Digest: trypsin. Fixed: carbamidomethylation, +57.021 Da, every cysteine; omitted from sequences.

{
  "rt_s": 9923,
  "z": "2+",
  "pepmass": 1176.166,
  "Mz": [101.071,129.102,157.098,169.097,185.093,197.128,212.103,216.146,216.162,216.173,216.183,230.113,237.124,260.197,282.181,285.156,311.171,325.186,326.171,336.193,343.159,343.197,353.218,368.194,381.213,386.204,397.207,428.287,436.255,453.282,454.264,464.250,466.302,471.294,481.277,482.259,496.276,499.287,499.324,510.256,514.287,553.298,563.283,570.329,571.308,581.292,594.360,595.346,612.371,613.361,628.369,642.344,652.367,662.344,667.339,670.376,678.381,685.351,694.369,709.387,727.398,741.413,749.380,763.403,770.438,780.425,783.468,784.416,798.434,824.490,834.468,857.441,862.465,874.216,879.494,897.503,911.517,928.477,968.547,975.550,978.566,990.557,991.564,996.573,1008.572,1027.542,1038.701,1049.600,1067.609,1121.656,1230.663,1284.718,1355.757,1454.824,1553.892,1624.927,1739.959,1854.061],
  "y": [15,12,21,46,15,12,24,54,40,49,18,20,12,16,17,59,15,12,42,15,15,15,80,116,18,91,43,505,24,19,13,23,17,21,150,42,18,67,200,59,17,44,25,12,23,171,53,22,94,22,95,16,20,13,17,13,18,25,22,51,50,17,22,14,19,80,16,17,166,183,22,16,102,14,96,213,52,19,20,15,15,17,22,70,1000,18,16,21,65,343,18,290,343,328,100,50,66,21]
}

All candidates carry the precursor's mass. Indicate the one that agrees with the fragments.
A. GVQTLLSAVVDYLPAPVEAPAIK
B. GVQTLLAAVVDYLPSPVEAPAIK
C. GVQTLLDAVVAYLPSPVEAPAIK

C, which is GVQTLLDAVVAYLPSPVEAPAIK.

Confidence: almost certain
Peak identities:
ion	m/z
immonium Q	101.071
a2+	129.102
b2+	157.098
int. AP	169.097
int. PS	185.093
int. PV	197.128
int. QT-H2O	212.103
int. QT	230.113
y2+	260.197
int. PAI	282.181
b3+	285.156
int. QTL-H2O	325.186
int. PVE	326.171
int. QTL	343.197
int. APAI	353.218
b4-H2O+	368.194
int. PSPV	381.213
b4+	386.204
int. PVEA	397.207
y4+	428.287
a5+	471.294
b5-H2O+	481.277
b5-NH3+	482.259
b5+	499.287
y5+	499.324
int. PSPVE	510.256
int. PSPVEA	581.292
b6-H2O+	594.360
b6-NH3+	595.346
b6+	612.371
y6+	628.369
y13++	678.381
b7-H2O+	709.387
b7+	727.398
a8+	770.438
b8-H2O+	780.425
b8+	798.434
y8+	824.490
b9-H2O+	879.494
b9+	897.503
y9+	911.517
b10-H2O+	978.566
y10-H2O+	990.557
b10+	996.573
y10+	1008.572
b11-H2O+	1049.600
b11+	1067.609
y11+	1121.656
b12+	1230.663
y12+	1284.718
y13+	1355.757
y14+	1454.824
y15+	1553.892
y16+	1624.927
y17+	1739.959